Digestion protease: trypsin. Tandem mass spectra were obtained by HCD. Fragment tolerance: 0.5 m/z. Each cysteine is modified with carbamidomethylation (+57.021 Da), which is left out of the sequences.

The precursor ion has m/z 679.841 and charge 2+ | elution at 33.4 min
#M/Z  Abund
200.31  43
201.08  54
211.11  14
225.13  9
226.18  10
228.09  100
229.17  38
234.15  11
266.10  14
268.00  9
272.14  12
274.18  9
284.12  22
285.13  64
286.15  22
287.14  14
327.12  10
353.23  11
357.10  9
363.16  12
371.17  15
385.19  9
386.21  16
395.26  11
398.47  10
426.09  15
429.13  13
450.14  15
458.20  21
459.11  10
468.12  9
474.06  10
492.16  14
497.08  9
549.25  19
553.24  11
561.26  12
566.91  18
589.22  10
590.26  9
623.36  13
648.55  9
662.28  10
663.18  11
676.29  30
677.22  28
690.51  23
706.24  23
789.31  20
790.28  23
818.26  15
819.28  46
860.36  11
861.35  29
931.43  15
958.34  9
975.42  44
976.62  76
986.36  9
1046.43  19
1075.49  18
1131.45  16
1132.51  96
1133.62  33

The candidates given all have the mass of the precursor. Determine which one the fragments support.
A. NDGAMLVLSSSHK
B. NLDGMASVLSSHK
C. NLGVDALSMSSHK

C
For the b and y ions, the match counts are 5 for A, 6 for B and 13 for C.

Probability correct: 99%
Fragment annotation:
b2-NH3 211.11
b2 228.09
y2-H2O 266.10
b3-NH3 268.00
y2 284.12
b3 285.13
y3 371.17
y7^2 395.26
y4 458.20
b6-NH3 553.24
y5 589.22
y6 676.29
y7 789.31
y8 860.36
y9 975.42
b11 1075.49
y11 1131.45